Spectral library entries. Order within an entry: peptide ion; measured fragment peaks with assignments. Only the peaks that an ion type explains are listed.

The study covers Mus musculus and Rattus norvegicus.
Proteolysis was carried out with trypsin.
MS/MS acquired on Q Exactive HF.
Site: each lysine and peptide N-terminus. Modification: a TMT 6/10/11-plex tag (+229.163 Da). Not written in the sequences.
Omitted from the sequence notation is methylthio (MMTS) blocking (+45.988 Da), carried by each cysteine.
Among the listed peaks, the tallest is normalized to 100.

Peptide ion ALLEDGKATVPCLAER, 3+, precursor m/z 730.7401
- (158.09 8) <y1-NH3>
- (175.12 35) <y1>
- (219.06 9) <PC-CO internal>
- (230.17 100) <intact tag>
- (247.06 16) <PC internal>
- (273.21 21) <a1>
- (287.13 4) <y2-NH3>
- (301.21 37) <b1>
- (360.14 8) <PCL internal>
- (386.29 8) <a2>
- (414.29 20) <b2>
- (431.18 4) <PCLA internal>
- (527.37 9) <b3>
- (593.36 7) <b7²⁺>
- (628.88 5) <b8²⁺>
- (656.42 9) <b4>
- (670.40 5) <b9-H2O²⁺>
- (679.41 12) <b9²⁺>
- (710.38 46) <y11²⁺>
- (717.30 4) <y6-NH3>
- (724.73 7) <precursor-H2O³⁺>
- (728.94 17) <b10²⁺>
- (734.33 12) <y6>
- (767.90 5) <y12²⁺>
- (771.44 34) <b5>
- (851.96 5) <b12²⁺>
- (852.46 6) <b12²⁺ isotope>
- (888.96 5) <y14²⁺>
- (934.44 5) <y8>
- (945.50 4) <y15²⁺>
- (946.00 6) <y15²⁺ isotope>
- (1005.48 4) <y9>
- (1008.54 5) <b15²⁺>
Chance of being right: 90%